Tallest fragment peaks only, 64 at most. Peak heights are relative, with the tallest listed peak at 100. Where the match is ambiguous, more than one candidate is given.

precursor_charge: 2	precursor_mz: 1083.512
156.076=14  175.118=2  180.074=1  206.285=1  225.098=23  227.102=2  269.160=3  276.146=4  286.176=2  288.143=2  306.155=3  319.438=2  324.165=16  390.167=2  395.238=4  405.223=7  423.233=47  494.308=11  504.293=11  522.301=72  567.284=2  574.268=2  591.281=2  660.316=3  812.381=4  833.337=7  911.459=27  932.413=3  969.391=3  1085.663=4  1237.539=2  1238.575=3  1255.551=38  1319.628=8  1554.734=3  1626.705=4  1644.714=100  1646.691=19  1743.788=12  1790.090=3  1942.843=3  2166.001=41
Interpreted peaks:
156.076	y1
225.098	b2
227.102	internal-EP
269.160	y2
286.176	internal-SVV
306.155	b3-H2O
324.165	b3
390.167	internal-PYE
395.238	a4
405.223	b4-H2O
423.233	b4
494.308	a5
504.293	b5-H2O
522.301	b5
574.268	y5
833.337	y8
911.459	b8
932.413	y9
1237.539	y12-H2O
1255.551	y12
1626.705	y15-H2O
1644.714	y15
1743.788	y16
2166.001	p
Putative peptide: HSVVVPYEPPEVGSDCTTIH (0.99)
PTMs: none; Theoretical neutral mass: 2165.0099 Da; Bond coverage: 10 of 19; Specificity: one end was not made by the enzyme

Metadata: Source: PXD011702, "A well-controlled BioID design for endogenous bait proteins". The sample analysed here came from Homo sapiens. The protease here was trypsin. Run on Q Exactive. The software merged each recognised isotope cluster into one peak at charge 1.